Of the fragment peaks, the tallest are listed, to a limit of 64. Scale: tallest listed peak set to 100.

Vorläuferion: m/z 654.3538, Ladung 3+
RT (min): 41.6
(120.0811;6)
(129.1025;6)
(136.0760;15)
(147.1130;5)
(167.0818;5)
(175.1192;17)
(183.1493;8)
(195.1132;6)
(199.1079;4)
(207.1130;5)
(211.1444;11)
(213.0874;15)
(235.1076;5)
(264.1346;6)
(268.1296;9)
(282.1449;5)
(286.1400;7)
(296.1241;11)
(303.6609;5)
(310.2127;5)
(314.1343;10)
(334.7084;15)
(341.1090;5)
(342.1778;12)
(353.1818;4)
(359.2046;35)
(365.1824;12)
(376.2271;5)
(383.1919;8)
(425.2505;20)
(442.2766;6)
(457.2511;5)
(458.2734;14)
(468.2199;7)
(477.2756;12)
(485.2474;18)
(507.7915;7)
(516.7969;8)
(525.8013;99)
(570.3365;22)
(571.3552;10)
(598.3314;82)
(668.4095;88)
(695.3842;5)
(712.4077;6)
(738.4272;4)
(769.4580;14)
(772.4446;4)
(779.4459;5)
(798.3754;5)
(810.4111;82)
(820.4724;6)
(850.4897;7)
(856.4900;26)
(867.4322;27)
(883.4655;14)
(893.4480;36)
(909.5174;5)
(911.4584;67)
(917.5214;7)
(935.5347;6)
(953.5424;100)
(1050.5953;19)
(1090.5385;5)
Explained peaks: y1 = 175.1192; y3 = 359.2046; y4 = 458.2734; y5 = 571.3552; y6 = 668.4095; y6(2+) = 334.7084; y7 = 769.4580; y8 = 856.4900; y9 = 953.5424; y9(2+) = 477.2756; y10 = 1050.5953; y10(2+) = 525.8013; b4 = 485.2474; b5 = 598.3314; b6 = 695.3842; b7 = 810.4111; b8 = 911.4584; y3-NH3 = 342.1778; y7-H2O(2+) = 376.2271; y9-H2O = 935.5347; y10-H2O(2+) = 516.7969; b4-NH3 = 468.2199; b8-H2O = 893.4480; a4 = 457.2511; a5 = 570.3365; a8 = 883.4655; int(IP-CO) = 183.1493; int(PP) = 195.1132; int(TP) = 199.1079; int(IP) = 211.1444; int(PD) = 213.0874; int(PPS-H2O) = 264.1346; int(PST-H2O) = 268.1296; int(PPS) = 282.1449; int(PST) = 286.1400; int(PDT-H2O) = 296.1241; int(VIP) = 310.2127; int(PDT) = 314.1343; int(TPPS) = 383.1919
Candidates:
- DRNVIPDTPPSTPLVPSR | very strong
Modified residues: none; Monoisotopic mass: 1960.0378 Da; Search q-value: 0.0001; Precursor neutral mass: 1960.040 Da; Residues the ladder does not order: D1-V4, P16-S17

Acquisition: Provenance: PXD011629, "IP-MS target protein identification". The sample: material: SDS-PAGE gel band of immunoprecipitate; treatment: immunoprecipitation with monoclonal antibody; extract: antibody pull-down, in-gel digest. enzyme=trypsin. Ion dissociation was performed by HCD.